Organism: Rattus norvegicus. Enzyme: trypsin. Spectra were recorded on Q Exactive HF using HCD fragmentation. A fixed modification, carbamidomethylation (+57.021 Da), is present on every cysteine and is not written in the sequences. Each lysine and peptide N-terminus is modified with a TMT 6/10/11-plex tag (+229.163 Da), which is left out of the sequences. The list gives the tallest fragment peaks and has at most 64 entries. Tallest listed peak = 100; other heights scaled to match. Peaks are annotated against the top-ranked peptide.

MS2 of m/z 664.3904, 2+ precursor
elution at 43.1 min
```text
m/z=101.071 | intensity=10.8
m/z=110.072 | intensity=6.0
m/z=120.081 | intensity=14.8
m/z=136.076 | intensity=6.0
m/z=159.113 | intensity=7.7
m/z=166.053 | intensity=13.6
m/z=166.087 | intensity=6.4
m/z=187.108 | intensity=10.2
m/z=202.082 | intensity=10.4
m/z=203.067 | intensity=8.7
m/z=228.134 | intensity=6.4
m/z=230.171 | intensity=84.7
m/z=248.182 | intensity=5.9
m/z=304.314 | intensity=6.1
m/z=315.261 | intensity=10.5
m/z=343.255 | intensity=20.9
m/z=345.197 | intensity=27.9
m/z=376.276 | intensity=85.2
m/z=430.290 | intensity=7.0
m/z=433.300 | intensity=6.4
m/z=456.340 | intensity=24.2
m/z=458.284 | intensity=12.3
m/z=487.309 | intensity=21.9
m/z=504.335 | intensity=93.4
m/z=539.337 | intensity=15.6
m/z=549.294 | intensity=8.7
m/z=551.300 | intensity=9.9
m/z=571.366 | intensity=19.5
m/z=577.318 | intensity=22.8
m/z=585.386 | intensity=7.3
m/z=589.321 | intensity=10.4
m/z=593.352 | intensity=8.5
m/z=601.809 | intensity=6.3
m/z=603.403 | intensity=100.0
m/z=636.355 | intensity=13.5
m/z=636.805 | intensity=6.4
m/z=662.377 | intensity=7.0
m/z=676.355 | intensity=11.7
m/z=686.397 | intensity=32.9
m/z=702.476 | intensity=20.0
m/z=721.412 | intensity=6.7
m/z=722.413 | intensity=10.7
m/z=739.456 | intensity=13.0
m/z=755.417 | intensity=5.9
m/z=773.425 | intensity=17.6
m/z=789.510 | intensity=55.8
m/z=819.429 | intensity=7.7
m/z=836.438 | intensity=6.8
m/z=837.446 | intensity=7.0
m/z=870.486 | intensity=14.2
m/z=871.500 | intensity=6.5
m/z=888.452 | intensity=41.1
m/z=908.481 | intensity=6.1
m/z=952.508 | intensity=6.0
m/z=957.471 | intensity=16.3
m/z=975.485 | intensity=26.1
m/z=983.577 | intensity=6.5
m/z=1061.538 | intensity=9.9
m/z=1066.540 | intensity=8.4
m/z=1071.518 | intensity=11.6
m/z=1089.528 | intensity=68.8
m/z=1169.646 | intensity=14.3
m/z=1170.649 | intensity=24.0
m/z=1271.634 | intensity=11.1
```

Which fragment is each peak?
136.076 imm(Y), 230.171 cleaved tag, 345.197 b1, 376.276 y1, 430.290 a2, 458.284 b2, 539.337 y2, 589.321 b3, 676.355 b4, 739.456 y4, 870.486 y5, 952.508 b6, 983.577 y6

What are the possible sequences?
DIMSIYK (99%)
Probably mixed in: ILDDSDSNISVVQK, charge 3, m/z 664.38; its peaks: 456.340 b2, 504.335 y2, 571.366 b3, 603.403 y3, 686.397 b4, 702.476 y4, 773.425 b5, 888.452 b6, 975.485 b7, 1089.528 b8